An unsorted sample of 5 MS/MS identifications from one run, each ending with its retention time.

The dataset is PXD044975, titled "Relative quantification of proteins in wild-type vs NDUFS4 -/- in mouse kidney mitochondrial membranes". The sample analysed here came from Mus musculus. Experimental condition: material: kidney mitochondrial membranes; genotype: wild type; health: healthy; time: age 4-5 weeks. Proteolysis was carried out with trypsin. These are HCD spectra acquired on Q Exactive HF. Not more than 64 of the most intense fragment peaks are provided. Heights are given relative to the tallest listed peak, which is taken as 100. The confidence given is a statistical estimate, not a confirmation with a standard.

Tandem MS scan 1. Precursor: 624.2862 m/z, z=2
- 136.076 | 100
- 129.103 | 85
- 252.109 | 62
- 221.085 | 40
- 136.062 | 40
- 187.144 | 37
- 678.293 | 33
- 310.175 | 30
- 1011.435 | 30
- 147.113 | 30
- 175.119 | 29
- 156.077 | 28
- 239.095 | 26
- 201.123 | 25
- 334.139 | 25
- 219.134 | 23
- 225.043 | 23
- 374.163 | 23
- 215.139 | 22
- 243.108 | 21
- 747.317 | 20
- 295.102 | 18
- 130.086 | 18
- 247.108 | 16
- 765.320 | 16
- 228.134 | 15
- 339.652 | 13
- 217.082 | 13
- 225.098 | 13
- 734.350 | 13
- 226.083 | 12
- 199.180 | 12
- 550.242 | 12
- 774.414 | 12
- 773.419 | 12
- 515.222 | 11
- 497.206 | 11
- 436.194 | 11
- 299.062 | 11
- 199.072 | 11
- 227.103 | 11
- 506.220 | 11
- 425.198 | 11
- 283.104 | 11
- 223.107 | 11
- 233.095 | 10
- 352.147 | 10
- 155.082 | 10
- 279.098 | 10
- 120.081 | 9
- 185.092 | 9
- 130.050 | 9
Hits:
1. HNPSNQSYTLS, high
Marked peaks: imm Y at 136.076 | y2-H2O at 201.123 | y2 at 219.134 | b2 at 252.109 | b6²⁺ at 339.652 | b7-H2O²⁺ at 374.163 | b4 at 436.194 | b9-H2O²⁺ at 506.220 | b9²⁺ at 515.222 | b5 at 550.242 | b6 at 678.293 | b7-H2O at 747.317 | b7 at 765.320 | b9-H2O at 1011.435
RT (min): 18.1

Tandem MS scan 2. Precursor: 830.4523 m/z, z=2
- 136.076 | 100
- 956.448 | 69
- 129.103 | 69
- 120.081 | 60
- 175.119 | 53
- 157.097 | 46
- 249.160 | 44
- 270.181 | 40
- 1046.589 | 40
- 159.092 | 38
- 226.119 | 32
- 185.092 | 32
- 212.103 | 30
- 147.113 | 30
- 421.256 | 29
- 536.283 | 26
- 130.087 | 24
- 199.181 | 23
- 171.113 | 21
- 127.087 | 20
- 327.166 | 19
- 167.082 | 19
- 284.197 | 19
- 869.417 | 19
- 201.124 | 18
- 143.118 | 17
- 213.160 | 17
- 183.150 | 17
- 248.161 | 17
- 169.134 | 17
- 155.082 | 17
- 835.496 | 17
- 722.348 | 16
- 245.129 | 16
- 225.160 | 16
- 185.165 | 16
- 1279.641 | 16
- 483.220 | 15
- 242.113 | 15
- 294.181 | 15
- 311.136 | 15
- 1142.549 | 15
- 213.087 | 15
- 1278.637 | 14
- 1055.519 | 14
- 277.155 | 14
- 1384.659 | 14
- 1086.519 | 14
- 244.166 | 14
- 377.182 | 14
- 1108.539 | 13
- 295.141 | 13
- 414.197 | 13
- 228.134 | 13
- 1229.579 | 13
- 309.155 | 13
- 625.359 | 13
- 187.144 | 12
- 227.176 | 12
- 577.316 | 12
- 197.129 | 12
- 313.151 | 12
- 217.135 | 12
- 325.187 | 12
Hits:
1. SPQTSLPNPITYLTK, high
Marked peaks: y1-H2O at 129.103 | y1-NH3 at 130.087 | imm Y at 136.076 | y1 at 147.113 | a2 at 157.097 | b2-H2O at 167.082 | b2 at 185.092 | y2 at 248.161 | b3-H2O at 295.141 | int PNP at 309.155 | b3 at 313.151 | int LPN at 325.187 | int PQT at 327.166 | b4 at 414.197 | b5-H2O at 483.220 | y5 at 625.359 | y7 at 835.496 | y9 at 1046.589
RT (min): 51.4

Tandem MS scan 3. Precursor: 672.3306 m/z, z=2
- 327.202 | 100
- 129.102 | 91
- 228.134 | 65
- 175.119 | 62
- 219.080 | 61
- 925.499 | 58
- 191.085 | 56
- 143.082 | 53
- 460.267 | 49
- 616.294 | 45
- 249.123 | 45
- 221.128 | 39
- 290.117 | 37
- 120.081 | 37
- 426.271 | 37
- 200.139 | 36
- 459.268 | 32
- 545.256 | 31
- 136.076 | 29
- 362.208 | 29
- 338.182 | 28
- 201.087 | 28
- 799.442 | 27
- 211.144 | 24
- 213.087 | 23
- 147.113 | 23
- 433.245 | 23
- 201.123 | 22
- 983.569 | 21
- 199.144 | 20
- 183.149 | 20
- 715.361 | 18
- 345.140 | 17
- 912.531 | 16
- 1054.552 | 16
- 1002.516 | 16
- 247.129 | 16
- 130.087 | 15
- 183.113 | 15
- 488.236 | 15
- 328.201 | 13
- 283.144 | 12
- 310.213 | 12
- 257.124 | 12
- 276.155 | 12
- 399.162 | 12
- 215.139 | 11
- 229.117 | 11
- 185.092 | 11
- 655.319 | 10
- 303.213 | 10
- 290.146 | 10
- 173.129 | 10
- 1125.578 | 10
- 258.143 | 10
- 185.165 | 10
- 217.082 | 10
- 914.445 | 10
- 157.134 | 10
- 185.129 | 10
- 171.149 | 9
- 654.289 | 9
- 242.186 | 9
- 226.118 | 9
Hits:
1. SMAEPLVAGPDEK, high
Marked peaks: y1-H2O at 129.102 | y1-NH3 at 130.087 | y1 at 147.113 | a2 at 191.085 | b2 at 219.080 | int AGP at 226.118 | int VAG at 228.134 | y2-H2O at 258.143 | y2 at 276.155 | b3 at 290.117 | int PLV at 310.213 | y4 at 488.236 | y5 at 545.256 | y6 at 616.294 | y7 at 715.361 | y9 at 925.499 | y11 at 1125.578
RT (min): 29.8

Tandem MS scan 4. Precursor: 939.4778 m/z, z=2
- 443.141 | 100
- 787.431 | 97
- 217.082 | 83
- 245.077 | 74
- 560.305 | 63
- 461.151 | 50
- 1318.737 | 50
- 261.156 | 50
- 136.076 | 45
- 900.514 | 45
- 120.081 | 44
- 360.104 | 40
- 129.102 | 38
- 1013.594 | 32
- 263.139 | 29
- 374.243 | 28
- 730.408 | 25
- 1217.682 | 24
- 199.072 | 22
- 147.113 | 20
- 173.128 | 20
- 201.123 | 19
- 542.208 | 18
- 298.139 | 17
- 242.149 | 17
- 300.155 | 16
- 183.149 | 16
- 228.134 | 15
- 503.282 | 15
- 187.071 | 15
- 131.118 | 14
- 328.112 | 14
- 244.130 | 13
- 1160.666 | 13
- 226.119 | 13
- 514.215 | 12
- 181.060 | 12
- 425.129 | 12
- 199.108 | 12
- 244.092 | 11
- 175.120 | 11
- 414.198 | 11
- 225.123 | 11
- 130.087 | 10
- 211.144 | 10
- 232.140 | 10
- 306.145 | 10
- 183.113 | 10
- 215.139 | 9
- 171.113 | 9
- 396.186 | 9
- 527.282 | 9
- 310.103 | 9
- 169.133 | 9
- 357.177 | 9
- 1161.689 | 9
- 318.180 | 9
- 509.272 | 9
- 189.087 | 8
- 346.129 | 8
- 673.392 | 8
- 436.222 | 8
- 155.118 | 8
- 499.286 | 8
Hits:
1. DEDTVTGFLLGGIGELNK, high
Marked peaks: imm F at 120.081 | y1-H2O at 129.102 | y1-NH3 at 130.087 | y1 at 147.113 | int LG at 171.113 | int TV-CO at 173.128 | int TV-H2O at 183.113 | int GE at 187.071 | int TV at 201.123 | a2 at 217.082 | int LN at 228.134 | y2-NH3 at 244.130 | b2 at 245.077 | y2 at 261.156 | int IGE at 300.155 | int TGF at 306.145 | int GFL at 318.180 | int ELN at 357.177 | b3 at 360.104 | y3 at 374.243 | int GELN at 414.198 | b4-H2O at 443.141 | b4 at 461.151 | y4 at 503.282 | b5-H2O at 542.208 | y5 at 560.305 | y6 at 673.392 | y7 at 730.408 | y8 at 787.431 | y9 at 900.514 | y10 at 1013.594 | y11 at 1160.666 | y12 at 1217.682 | y13 at 1318.737
RT (min): 66.8

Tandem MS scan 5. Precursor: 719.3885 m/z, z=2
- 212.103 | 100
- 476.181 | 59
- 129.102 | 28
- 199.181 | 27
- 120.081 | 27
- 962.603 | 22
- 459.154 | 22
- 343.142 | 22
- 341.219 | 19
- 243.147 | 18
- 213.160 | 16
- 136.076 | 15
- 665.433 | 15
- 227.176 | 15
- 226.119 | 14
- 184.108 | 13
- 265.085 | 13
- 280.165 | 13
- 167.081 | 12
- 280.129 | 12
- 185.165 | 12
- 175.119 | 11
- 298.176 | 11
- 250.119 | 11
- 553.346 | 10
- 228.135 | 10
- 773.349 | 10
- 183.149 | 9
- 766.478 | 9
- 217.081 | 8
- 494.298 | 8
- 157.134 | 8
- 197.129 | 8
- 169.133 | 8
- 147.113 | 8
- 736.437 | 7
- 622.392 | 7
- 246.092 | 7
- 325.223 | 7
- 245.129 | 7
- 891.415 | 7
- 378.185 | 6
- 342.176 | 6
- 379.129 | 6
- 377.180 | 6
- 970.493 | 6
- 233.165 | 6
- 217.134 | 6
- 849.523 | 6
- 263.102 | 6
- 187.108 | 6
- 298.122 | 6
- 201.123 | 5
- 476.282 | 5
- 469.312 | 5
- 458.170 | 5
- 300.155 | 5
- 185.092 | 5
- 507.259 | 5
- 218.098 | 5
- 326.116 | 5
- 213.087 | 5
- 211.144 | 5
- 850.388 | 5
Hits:
1. ILNKPVPSLPNMD, fairly high
Marked peaks: a2 at 199.181 | b2 at 227.176 | y2 at 265.085 | int PSL-H2O at 280.165 | int PSL at 298.176 | int KPV at 325.223 | b3 at 341.219 | int PNM at 343.142 | y3 at 379.129 | y4-H2O at 458.170 | y4-NH3 at 459.154 | b4 at 469.312 | y4 at 476.181 | int PVPSL at 494.298 | b6 at 665.433 | y7 at 773.349 | b8 at 849.523 | b9 at 962.603
RT (min): 40.2